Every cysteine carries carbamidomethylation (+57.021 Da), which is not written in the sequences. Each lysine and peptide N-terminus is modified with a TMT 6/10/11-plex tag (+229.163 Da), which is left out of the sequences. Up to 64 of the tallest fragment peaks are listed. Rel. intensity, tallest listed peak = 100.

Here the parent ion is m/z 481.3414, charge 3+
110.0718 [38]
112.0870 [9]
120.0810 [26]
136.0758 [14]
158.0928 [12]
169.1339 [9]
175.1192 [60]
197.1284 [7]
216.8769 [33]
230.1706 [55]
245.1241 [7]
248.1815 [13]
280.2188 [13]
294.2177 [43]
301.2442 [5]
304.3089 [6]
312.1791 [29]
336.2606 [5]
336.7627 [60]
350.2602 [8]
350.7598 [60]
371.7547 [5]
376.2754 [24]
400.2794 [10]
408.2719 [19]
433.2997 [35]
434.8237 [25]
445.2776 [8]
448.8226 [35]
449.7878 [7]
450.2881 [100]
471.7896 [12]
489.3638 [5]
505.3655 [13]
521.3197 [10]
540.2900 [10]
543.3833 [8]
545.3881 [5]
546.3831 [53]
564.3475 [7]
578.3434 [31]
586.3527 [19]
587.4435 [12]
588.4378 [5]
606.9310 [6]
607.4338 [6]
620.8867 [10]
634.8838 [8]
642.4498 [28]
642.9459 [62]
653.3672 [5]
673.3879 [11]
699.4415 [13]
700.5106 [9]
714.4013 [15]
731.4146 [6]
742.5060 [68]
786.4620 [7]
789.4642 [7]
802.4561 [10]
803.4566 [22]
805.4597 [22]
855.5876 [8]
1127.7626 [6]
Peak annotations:
376.2754  y1 +K
433.2997  y2 +G
546.3831  y3 +L
742.5060  y5 +PV
371.7547  y5 2+
855.5876  y6 +I
294.2177  b1 2+ +K
700.5106  b2 +I
350.7598  b2 2+
448.8226  b4 2+ +PV
505.3655  b5 2+ +L
230.1706  cleaved tag
What it could be:
1. KIPVLGK: probable, 95%
PTMs: only the fixed ones; Theoretical neutral mass: 1441.0001 Da; Error: +1.6 ppm; Bond coverage: 5 of 6; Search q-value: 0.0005; Precursor neutral mass: 1441.002 Da; Residues whose order the peaks leave open: P3-V4

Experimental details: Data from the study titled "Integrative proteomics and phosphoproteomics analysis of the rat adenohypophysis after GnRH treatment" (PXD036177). Sample organism: Rattus norvegicus. Experimental condition: material: adenohypophysis; multiplexed conditions: negative control and GnRH (gonadorelin) treated. The proteins had been digested by trypsin. The instrument was Q Exactive HF, and the fragmentation method was HCD.